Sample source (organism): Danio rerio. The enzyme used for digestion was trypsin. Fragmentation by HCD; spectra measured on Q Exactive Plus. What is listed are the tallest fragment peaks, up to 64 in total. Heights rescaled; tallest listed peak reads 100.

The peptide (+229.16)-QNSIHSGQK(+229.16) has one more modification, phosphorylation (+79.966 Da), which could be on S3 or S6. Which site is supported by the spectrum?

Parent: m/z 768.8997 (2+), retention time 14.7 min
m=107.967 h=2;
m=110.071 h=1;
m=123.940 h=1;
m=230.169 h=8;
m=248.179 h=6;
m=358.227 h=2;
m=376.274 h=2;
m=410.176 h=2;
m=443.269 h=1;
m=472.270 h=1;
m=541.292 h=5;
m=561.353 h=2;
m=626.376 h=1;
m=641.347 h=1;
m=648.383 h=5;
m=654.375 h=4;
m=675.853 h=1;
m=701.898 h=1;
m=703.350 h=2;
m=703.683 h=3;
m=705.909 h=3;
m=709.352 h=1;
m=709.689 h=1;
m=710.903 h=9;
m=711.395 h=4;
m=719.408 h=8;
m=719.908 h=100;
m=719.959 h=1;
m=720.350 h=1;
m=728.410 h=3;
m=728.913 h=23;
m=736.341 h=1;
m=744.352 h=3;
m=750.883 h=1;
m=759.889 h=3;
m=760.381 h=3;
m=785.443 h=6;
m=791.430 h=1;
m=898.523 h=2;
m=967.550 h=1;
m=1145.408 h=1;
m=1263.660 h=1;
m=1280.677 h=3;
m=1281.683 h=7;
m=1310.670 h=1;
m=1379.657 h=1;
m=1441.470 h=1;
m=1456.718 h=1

ion(s): y4 at 648.383, y5 at 785.443 and y6 at 898.523 | fits: S3 | does not fit: S6. (+229.16)-QNS(+79.97)IHSGQK(+229.16), with S3 as the site.

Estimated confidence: 99%
Ion assignments:
- imm. H, 110.071
- tag ion, 230.169
- b1, 358.227
- y1, 376.274
- internal HSGQ, 410.176
- b2, 472.270
- b3-98, 541.292
- y3, 561.353
- y4, 648.383
- b4-98, 654.375
- p-98^2, 719.908
- p-18^2, 759.889
- p-17^2, 760.381
- y5, 785.443
- b5-98, 791.430
- y6, 898.523
- y7-98, 967.550